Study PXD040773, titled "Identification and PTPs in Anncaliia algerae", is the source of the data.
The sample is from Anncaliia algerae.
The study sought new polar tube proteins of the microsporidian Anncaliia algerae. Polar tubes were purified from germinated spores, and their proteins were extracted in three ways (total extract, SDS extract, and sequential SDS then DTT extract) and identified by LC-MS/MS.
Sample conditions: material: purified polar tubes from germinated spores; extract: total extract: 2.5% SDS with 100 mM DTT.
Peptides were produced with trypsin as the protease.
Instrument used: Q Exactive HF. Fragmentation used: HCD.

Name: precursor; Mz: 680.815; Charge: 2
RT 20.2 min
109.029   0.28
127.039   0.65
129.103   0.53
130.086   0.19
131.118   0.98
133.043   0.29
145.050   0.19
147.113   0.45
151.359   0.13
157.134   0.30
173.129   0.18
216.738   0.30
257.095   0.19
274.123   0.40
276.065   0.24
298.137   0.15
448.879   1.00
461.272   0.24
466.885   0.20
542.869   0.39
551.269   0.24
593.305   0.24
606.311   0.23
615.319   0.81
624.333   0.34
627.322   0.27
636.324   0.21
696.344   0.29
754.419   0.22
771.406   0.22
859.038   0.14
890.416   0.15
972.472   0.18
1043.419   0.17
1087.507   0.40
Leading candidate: LC[Carbamidomethyl]DSNFYNTVK
Match probability: 99%
Modified residues: carbamidomethylation on C2 | Elemental formula: C59H89N15O20S | Calculated monoisotopic mass: 1359.6129 Da | Backbone bonds with an ion: 6 of 10 | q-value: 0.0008 | Order not shown by the fragments: L1-C2, S4-N5, N8-V10
Fragment matches:
* 129.103 = y1-H2O
* 130.086 = y1-NH3
* 133.043 = immonium C(cam)
* 147.113 = y1
* 274.123 = b2
* 461.272 = y4
* 624.333 = y5
* 771.406 = y6
* 972.472 = y8
* 1087.507 = y9